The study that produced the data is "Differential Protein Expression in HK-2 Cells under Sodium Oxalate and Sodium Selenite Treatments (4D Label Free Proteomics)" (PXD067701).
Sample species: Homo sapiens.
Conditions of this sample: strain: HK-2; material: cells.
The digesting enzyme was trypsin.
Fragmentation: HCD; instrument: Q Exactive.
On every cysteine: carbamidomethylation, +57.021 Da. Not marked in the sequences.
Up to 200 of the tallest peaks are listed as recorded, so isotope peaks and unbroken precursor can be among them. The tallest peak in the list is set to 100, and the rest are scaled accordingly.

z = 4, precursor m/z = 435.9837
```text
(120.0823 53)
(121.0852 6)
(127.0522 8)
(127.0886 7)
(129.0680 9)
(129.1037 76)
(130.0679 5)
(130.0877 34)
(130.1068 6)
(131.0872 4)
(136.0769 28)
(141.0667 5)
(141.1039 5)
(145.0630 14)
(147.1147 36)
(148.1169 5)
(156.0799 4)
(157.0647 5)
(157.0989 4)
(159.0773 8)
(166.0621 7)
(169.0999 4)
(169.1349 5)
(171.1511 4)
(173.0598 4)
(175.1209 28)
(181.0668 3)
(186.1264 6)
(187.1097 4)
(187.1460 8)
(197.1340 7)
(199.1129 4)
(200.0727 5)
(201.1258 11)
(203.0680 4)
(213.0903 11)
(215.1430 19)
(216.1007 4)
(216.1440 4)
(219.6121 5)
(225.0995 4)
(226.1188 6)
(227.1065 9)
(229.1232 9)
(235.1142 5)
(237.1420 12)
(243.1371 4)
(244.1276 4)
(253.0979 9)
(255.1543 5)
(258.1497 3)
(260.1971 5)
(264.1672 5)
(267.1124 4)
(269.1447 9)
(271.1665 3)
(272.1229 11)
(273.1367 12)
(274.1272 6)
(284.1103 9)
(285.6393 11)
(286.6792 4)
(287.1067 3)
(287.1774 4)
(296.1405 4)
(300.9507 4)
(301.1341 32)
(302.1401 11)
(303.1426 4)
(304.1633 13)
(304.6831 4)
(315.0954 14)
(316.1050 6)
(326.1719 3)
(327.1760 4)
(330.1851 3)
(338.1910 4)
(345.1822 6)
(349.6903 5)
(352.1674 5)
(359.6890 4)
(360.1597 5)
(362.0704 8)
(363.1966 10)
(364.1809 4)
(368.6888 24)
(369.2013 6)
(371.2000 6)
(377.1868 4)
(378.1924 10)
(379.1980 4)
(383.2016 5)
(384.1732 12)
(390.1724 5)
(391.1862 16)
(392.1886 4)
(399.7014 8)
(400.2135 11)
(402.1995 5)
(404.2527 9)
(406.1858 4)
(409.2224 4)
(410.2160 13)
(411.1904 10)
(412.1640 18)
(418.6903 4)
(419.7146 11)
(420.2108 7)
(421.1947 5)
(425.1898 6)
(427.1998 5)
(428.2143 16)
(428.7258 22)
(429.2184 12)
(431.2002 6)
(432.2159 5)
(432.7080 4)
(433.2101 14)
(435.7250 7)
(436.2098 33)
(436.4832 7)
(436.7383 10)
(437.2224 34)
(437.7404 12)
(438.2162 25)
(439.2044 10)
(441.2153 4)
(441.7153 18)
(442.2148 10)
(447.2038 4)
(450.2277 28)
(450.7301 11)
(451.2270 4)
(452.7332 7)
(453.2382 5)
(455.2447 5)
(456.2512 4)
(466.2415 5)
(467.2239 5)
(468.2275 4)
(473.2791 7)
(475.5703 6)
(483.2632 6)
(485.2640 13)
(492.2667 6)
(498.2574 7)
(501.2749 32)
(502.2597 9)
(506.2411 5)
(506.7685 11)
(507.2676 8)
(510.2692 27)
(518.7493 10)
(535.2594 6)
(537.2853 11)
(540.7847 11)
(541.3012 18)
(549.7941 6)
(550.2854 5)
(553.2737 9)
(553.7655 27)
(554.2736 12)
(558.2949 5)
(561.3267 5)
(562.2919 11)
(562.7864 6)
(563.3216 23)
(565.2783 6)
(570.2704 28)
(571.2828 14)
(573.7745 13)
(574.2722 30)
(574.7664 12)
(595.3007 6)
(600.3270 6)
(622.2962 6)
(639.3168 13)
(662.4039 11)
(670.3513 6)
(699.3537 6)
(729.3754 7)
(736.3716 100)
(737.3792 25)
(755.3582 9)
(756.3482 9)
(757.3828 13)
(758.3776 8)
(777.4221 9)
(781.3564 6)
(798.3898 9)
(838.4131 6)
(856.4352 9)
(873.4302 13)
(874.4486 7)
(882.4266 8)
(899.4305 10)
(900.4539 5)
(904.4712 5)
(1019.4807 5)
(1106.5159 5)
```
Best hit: TKDGVVEITGK[+43.0058]HEER (fairly high, 85%)
Elemental formula: C72H121N23O27; Theoretical neutral mass: 1739.8802 Da; Error: +14.6 ppm; Backbone bonds with an ion: 11 of 14; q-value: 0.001; Taxon: Homo sapiens; Observed mass: 1739.906 Da; Residues whose order the peaks leave open: T1-D3, G10-K11
Ion assignments: b5 501.27, y1 175.12, y7 2+ 450.23, y4 570.27, y7-NH3 2+ 441.72, y6-NH3 2+ 391.19, y3 433.21, y9 2+ 571.28, y2 304.16, y9-H2O 2+ 562.29, y7 2+ M+1 450.73, y8 2+ 506.77, y4 2+ 285.64, y7-NH3 2+ M+1 442.21, y7 899.43, y6 798.39, y8 2+ M+1 507.27, y7-NH3 882.43, y6 2+ 399.70, a5 473.28, b7 729.38, y8-NH3 2+ 498.26, b10-NH3 2+ 492.27, b6 600.33, y9-NH3 2+ 562.79, b3 345.18, y11 2+ 670.35, b5-H2O 483.26, y6-NH3 781.36, y12 3+ 466.24, b4 402.20, b3-H2O 327.18, y7-H2O 2+ 441.22